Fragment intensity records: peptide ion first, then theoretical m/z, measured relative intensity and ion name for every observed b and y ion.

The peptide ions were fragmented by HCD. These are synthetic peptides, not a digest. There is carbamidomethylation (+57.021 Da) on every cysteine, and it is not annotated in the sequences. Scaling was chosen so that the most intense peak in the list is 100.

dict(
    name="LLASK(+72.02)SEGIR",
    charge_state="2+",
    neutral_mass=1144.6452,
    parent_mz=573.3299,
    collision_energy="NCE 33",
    mzs=np.array([175.119, 227.175, 288.203, 298.213, 345.224, 381.211, 424.727, 460.246, 474.267, 516.788, 561.299, 761.415, 848.447, 919.484, 1032.568]),
    intensities=np.array([31, 35, 3, 3, 7, 4, 6, 2, 5, 3, 26, 14, 35, 100, 17]),
    assignment=["y1", "b2", "y2", "b3", "y3", "y6++", "y7++", "y8++", "y4", "y9++", "y5", "y6", "y7", "y8", "y9"]
)

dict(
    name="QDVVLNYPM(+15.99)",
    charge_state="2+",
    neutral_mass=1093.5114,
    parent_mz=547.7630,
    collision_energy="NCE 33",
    mzs=np.array([166.053, 244.093, 263.106, 343.161, 426.169, 442.230, 540.212, 555.314, 669.357, 832.420, 851.433]),
    intensities=np.array([16, 8, 100, 14, 8, 5, 1, 2, 2, 1, 1]),
    assignment=["y1", "b2", "y2", "b3", "y3", "b4", "y4", "b5", "b6", "b7", "y7"]
)

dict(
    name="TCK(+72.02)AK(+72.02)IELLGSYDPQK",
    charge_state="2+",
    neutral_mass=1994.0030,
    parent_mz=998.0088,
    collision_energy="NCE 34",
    mzs=np.array([147.113, 275.171, 372.224, 487.251, 650.314, 733.355, 737.346, 754.887, 794.368, 907.452, 1020.536, 1149.579, 1262.663, 1462.779, 1533.816]),
    intensities=np.array([15, 5, 100, 17, 11, 6, 11, 3, 42, 23, 22, 35, 33, 18, 24]),
    assignment=["y1", "y2", "y3", "y4", "y5", "b5", "y6", "b12++", "y7", "y8", "y9", "y10", "y11", "y12", "y13"]
)

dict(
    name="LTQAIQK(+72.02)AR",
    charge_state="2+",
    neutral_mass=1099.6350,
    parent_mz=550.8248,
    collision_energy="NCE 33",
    mzs=np.array([175.119, 215.139, 246.156, 287.669, 343.198, 344.211, 414.235, 443.759, 446.272, 494.283, 527.319, 574.331, 687.415, 758.452, 886.510, 987.558]),
    intensities=np.array([14, 12, 14, 3, 7, 3, 14, 2, 27, 2, 1, 70, 69, 100, 66, 14]),
    assignment=["y1", "b2", "y2", "y4++", "b3", "y5++", "b4", "y7++", "y3", "y8++", "b5", "y4", "y5", "y6", "y7", "y8"]
)

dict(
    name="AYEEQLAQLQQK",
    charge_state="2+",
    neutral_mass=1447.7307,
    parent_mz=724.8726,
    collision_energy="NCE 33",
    mzs=np.array([147.113, 235.108, 275.171, 364.150, 403.230, 493.193, 516.314, 621.251, 644.373, 715.410, 734.336, 805.373, 828.494, 933.431, 956.552, 1085.595, 1214.638]),
    intensities=np.array([26, 83, 26, 24, 23, 13, 51, 10, 32, 100, 9, 4, 62, 4, 27, 33, 26]),
    assignment=["y1", "b2", "y2", "b3", "y3", "b4", "y4", "b5", "y5", "y6", "b6", "b7", "y7", "b8", "y8", "y9", "y10"]
)

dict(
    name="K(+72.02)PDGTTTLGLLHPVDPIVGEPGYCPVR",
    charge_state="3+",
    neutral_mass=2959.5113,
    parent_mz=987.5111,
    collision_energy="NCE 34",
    mzs=np.array([175.119, 298.176, 371.240, 413.203, 470.225, 472.240, 571.272, 653.854, 809.428, 886.452, 943.473, 1034.472, 1038.041, 1056.557, 1169.641, 1306.700]),
    intensities=np.array([89, 90, 29, 100, 30, 15, 21, 61, 48, 21, 46, 35, 19, 49, 57, 49]),
    assignment=["y1", "b2", "y3", "b3", "b4", "b9++", "b5", "b12++", "b15++", "b8", "b9", "y9", "y19++", "b10", "b11", "b12"]
)

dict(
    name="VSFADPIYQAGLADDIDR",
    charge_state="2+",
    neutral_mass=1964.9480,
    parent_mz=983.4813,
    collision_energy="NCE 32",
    mzs=np.array([175.119, 187.108, 403.230, 405.213, 518.257, 520.240, 617.293, 633.284, 704.321, 723.865, 730.377, 817.405, 874.427, 890.431, 945.464, 1073.522, 1236.585, 1349.670, 1446.722, 1448.706, 1561.749, 1632.786, 1866.887]),
    intensities=np.array([57, 37, 29, 20, 32, 15, 12, 23, 47, 46, 19, 30, 84, 2, 72, 46, 100, 14, 87, 3, 7, 6, 1]),
    assignment=["y1", "b2", "y3", "b4", "y4", "b5", "b6", "y5", "y6", "y13++", "b7", "y7", "y8", "y16++", "y9", "y10", "y11", "y12", "y13", "b14", "y14", "y15", "y17"]
)

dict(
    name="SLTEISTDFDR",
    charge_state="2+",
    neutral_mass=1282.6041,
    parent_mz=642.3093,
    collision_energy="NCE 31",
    mzs=np.array([175.119, 201.123, 290.146, 302.171, 431.214, 437.214, 542.251, 544.298, 552.241, 631.330, 653.289, 740.321, 853.405, 982.448, 1083.495, 1196.579]),
    intensities=np.array([53, 74, 5, 20, 20, 22, 4, 1, 7, 1, 16, 100, 66, 30, 54, 1]),
    assignment=["y1", "b2", "y2", "b3", "b4", "y3", "y9++", "b5", "y4", "b6", "y5", "y6", "y7", "y8", "y9", "y10"]
)

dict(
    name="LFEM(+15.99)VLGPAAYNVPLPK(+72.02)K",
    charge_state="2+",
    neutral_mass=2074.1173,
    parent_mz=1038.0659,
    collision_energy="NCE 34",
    mzs=np.array([147.113, 261.160, 347.229, 390.202, 444.282, 537.238, 636.306, 654.419, 1030.593, 1269.720, 1326.742, 1439.826]),
    intensities=np.array([13, 18, 8, 17, 100, 20, 11, 64, 8, 22, 38, 13]),
    assignment=["y1", "b2", "y2", "b3", "y3", "b4", "b5", "y5", "y8", "y11", "y12", "y13"]
)

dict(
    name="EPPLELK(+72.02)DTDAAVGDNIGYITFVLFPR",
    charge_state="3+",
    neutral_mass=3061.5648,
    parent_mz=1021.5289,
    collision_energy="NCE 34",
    mzs=np.array([175.119, 227.103, 272.172, 324.155, 419.240, 437.239, 532.324, 548.282, 566.282, 605.796, 631.393, 641.314, 676.833, 679.366, 778.461, 879.509, 925.955, 992.593, 994.509, 1095.557, 1155.656, 1210.584, 1212.678, 1281.621, 1325.762, 1352.658, 1439.805, 1451.726, 1554.832, 1611.853, 1710.921]),
    intensities=np.array([17, 4, 30, 1, 32, 8, 17, 26, 4, 2, 13, 6, 2, 9, 14, 45, 2, 32, 2, 3, 19, 7, 100, 9, 9, 18, 6, 6, 7, 13, 2]),
    assignment=["y1", "b2", "y2", "b3", "y3", "b4", "y4", "b9++", "b5", "b10++", "y5", "b11++", "b12++", "b6", "y6", "y7", "b17++", "y8", "b8", "b9", "y9", "b10", "y10", "b11", "y11", "b12", "y12", "b13", "y13", "y14", "y15"]
)

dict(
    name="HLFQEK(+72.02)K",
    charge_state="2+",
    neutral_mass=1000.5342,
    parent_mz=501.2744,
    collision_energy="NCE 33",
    mzs=np.array([147.113, 251.150, 347.229, 376.203, 398.219, 476.271, 526.277, 604.330, 655.320, 751.398, 855.436, 864.483]),
    intensities=np.array([21, 100, 66, 1, 11, 20, 9, 13, 19, 98, 9, 51]),
    assignment=["y1", "b2", "y2", "y5++", "b3", "y3", "b4", "y4", "b5", "y5", "b6", "y6"]
)

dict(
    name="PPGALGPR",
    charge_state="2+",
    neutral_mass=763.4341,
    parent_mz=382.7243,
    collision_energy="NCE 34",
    mzs=np.array([175.119, 252.134, 272.172, 329.193, 334.198, 442.277, 570.336, 667.389]),
    intensities=np.array([29, 23, 7, 48, 56, 100, 92, 45]),
    assignment=["y1", "b3", "y2", "y3", "y7++", "y4", "y6", "y7"]
)